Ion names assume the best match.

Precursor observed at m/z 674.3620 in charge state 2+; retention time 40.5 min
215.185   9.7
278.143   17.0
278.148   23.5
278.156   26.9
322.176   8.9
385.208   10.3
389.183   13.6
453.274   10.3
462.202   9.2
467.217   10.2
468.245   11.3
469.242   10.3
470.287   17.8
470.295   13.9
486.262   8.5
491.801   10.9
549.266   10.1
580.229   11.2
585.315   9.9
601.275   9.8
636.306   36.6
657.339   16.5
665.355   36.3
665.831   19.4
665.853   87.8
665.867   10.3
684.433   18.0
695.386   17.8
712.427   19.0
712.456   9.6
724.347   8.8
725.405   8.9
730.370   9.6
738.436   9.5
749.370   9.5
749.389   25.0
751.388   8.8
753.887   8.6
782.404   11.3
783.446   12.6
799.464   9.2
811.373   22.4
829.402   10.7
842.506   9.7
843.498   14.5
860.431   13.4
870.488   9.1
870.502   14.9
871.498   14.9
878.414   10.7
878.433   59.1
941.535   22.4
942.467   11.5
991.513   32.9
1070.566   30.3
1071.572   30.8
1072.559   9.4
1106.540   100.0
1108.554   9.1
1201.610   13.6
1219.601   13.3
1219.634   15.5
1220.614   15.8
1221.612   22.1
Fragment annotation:
278.156 y2
389.183 y3-18
453.274 b4-17
470.295 b4
549.266 y5
636.306 y6
665.355 p-18^2
665.853 p-17^2
684.433 a6
695.386 b6-17
712.427 b6
749.389 y7
799.464 b7
842.506 a8
860.431 y8-18
870.488 b8
878.433 y8
941.535 b9
991.513 y9
1070.566 b10
1071.572 b10 M+1
1106.540 y10
1201.610 b11
1219.634 y11
Matches:
- KLDIELSAAEMK, 0.99
Calculated mass: 1346.7116 Da
Error: -1.6 ppm
Matched intensity: 57%
Protein match: pyruvate, phosphate dikinase (NEF87_001511, A0ABY6HRP1)
Species: Candidatus Lokiarchaeum
Precursor neutral mass: 1346.709 Da
Residues the ladder does not order: none

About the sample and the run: The biological material was derived from Candidatus Lokiarchaeum ossiferum. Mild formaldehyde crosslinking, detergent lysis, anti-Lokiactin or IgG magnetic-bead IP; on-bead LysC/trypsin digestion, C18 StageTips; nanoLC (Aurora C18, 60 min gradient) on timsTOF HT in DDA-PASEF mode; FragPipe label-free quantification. Conditions of this sample: material: formaldehyde-crosslinked cell lysate; treatment: anti-Lokiactin antibody pull-down; extract: immunoprecipitation, on-bead digest. The protease used was trypsin. Instrument for these spectra: timsTOF HT.